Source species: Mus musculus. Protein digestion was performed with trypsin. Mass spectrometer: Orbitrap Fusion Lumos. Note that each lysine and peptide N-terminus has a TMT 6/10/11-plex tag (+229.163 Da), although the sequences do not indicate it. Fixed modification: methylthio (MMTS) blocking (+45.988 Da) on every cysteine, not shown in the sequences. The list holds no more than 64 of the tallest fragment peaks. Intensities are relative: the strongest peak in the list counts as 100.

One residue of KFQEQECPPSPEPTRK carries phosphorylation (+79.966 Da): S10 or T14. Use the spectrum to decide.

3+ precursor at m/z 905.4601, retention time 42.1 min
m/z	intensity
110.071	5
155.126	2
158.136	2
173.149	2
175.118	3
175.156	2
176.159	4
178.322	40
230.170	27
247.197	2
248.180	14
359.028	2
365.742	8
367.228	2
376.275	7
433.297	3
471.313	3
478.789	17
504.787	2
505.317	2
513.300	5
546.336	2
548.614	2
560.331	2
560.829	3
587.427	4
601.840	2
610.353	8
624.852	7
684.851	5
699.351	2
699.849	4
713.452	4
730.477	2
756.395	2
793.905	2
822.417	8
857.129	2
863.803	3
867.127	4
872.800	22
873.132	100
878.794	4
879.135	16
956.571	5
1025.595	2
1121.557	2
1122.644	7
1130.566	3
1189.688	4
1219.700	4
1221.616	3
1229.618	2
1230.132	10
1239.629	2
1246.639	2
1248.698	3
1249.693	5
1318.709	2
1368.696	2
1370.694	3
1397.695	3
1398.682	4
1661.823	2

The site is S10, and the peptide is written KFQEQECPPS[+79.9663]PEPTRK. y(4)²⁺ at 365.742, y(6)²⁺ at 478.789 and y(6) at 956.571 will fit S10 but will not fit T14.

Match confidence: 99%
What each peak is:
  376.275 y(1)
  730.477 y(4)
  365.742 y(4)²⁺
  956.571 y(6)
  478.789 y(6)²⁺
  587.427 b(1)
  560.331 b(5)²⁺
  1248.698 b(6)
  624.852 b(6)²⁺
  1397.695 b(7)
  699.351 b(7)²⁺
  713.452 y(4)-NH3
  1025.595 y(7)-H3PO4
  513.300 y(7)-H3PO4²⁺
  1122.644 y(8)-H3PO4
  1219.700 y(9)-H3PO4
  610.353 y(9)-H3PO4²⁺
  1368.696 y(10)-H3PO4
  684.851 y(10)-H3PO4²⁺
  872.800 parent-H3PO4³⁺
  230.170 tag ion
  560.829 b(5)²⁺ iso1